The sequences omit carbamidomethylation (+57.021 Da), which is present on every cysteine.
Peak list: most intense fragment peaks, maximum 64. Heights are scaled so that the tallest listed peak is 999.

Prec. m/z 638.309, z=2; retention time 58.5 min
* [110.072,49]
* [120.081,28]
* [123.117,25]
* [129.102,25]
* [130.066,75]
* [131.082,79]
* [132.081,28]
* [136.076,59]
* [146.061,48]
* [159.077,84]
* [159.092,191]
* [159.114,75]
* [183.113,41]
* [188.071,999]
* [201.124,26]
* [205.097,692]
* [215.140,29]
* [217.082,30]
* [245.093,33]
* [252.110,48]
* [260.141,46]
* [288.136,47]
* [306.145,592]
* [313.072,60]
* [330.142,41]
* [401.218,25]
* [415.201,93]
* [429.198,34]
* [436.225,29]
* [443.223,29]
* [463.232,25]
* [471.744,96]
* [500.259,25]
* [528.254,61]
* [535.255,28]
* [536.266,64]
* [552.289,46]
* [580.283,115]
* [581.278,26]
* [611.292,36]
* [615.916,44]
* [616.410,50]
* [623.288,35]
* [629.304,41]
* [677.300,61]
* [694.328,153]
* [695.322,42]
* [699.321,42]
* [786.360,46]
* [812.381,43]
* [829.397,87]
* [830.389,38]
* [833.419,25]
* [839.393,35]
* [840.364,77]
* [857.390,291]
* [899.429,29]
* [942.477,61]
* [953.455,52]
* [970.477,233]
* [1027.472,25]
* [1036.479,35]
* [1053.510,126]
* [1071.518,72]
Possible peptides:
1. ASGNIHNYLTW (prob. 0.99)
Modified residues: none | Chemical formula: C58H82N16O17 | Monoisotopic mass: 1274.6044 Da | Backbone bonds with an ion: 8 of 10 | Taxon: Mus musculus | Neutral mass: 1274.603 Da | Peptide ends: one end was not made by the enzyme
Ions assigned:
immonium H: 110.072
a2: 131.082
immonium Y: 136.076
b2: 159.077
immonium W: 159.092
y1: 205.097
internal-LT: 215.140
internal-HN: 252.110
y2-H2O: 288.136
y2: 306.145
b4: 330.142
y3-H2O: 401.218
b8 2+: 429.198
b5: 443.223
internal-IHNY: 528.254
b10 2+: 536.266
a6: 552.289
b6: 580.283
precursor-H2O 2+: 629.304
b7-NH3: 677.300
b7: 694.328
a8: 829.397
b8-NH3: 840.364
b8: 857.390
a9: 942.477
b9-NH3: 953.455
b9: 970.477
b10-H2O: 1053.510
b10: 1071.518

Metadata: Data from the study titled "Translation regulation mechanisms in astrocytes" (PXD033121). Sample source (organism): Mus musculus. The enzyme used for digestion was trypsin. Spectra were recorded on Q Exactive HF using HCD fragmentation.